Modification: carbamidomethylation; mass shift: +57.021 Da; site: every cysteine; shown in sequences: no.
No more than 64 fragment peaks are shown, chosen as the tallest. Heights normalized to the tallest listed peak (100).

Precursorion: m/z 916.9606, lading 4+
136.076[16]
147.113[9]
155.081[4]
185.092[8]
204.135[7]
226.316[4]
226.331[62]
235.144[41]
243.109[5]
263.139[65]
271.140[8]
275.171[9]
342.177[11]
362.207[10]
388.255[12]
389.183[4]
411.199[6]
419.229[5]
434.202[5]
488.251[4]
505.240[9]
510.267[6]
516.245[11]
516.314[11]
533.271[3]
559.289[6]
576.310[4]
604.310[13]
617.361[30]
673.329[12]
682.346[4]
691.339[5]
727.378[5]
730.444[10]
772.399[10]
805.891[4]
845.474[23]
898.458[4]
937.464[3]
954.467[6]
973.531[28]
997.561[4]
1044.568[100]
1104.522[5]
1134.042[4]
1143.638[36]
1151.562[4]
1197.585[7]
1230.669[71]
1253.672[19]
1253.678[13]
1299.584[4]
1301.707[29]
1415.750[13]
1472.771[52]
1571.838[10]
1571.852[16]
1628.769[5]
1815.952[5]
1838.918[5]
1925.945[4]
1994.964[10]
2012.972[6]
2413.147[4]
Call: EGSPLKEESLAREDSPLSSPSSQPGTPDEQLVLGK
Estimated probability: 0.60
Neutral mass: 3663.813 Da
Annotated peaks:
| m/z | ion |
|---|---|
| 147.113 | y1 |
| 204.135 | y2 |
| 805.891 | b15-H2O 2+ |
| 954.467 | b18-H2O 2+ |
| 1134.042 | b22-NH3 2+ |
| 1197.585 | b23-H2O 2+ |
| 1253.672 | y12 |
| 1628.769 | b15 |
| 1838.918 | b17 |
| 1925.945 | b18 |
| 1994.964 | b19-H2O |
| 2012.972 | b19 |
Further peaks fit a co-eluting peptide: VYVGNASVAQDITQLQK, 2+, precursor 917.49. Ions: b2 263.139, y2 275.171, b3 362.207, y3 388.255, b4 419.229, y4 516.314, b5 533.271, b6 604.310, y5 617.361, b7 691.339, y6 730.444, y7 845.474, y8 973.531, y9 1044.568, y10 1143.638, y11 1230.669, y12 1301.707, y13 1415.750, y14 1472.771, y15 1571.838

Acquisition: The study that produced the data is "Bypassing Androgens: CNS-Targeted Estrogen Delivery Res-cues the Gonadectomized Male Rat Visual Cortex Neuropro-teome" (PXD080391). Sample origin: Rattus norvegicus. The sample: strain: Brown Norway; material: visual cortex. Proteins were proteolysed with trypsin. MS/MS acquired on Orbitrap Exploris 480.